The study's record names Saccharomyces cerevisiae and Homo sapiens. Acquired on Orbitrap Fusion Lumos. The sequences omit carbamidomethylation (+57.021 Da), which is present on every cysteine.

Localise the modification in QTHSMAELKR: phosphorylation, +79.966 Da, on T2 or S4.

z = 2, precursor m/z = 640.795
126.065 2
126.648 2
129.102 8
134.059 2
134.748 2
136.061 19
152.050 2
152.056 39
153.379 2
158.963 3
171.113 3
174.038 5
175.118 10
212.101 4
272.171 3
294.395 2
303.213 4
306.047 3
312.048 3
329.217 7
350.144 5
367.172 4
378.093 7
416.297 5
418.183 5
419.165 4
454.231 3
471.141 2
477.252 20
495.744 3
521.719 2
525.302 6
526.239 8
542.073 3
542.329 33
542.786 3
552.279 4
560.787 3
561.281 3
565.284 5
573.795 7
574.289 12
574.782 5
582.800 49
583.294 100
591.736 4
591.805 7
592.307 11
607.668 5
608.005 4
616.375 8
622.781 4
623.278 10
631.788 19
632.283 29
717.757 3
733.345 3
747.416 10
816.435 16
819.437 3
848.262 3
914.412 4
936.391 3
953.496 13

The position is S4, as in QTHS(+79.97)MAELKR. b(3) at 367.172, y(8)++ at 526.239 and y(7) at 914.412 can be explained by S4 but not by T2.

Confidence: 99%
Assigned peaks:
175.118 → y(1)
212.101 → b(2)-H2O
303.213 → y(2)
350.144 → b(3)-NH3
367.172 → b(3)
416.297 → y(3)
477.252 → y(8)-H3PO4++
526.239 → y(8)++
591.805 → precursor-H3PO4++
616.375 → y(5)
631.788 → precursor-H2O++
632.283 → precursor-NH3++
747.416 → y(6)
816.435 → y(7)-H3PO4
848.262 → b(7)-NH3
914.412 → y(7)
953.496 → y(8)-H3PO4